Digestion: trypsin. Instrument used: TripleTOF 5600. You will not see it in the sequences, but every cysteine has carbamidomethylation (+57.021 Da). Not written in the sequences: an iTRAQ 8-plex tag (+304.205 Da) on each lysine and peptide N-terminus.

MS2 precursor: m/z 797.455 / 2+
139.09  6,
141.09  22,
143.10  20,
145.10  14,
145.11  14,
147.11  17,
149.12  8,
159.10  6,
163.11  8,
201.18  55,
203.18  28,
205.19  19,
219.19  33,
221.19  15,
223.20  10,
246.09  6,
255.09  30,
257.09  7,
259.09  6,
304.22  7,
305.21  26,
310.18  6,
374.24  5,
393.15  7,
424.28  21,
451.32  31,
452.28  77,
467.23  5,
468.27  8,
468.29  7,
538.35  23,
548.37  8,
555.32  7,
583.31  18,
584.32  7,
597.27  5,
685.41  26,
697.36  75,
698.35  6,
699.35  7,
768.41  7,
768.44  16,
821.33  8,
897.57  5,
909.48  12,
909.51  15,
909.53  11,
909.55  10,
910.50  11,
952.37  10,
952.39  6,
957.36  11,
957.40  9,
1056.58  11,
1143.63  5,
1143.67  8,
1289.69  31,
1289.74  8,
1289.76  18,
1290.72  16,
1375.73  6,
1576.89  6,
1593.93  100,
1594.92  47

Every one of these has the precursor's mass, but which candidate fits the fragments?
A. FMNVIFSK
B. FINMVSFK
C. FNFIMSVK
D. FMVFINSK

(A)
The matched b and y ions number 9 for A, 5 for B, 3 for C and 5 for D.

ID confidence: 99%
Explained peaks:
| m/z | ion |
|---|---|
| 305.21 | cleaved tag |
| 424.28 | a1 |
| 451.32 | y1 |
| 452.28 | b1 |
| 538.35 | y2 |
| 555.32 | a2 |
| 685.41 | y3 |
| 697.36 | b3 |
| 897.57 | y5 |
| 909.53 | b5 |
| 1056.58 | b6 |
| 1143.63 | b7 |
| 1593.93 | prec |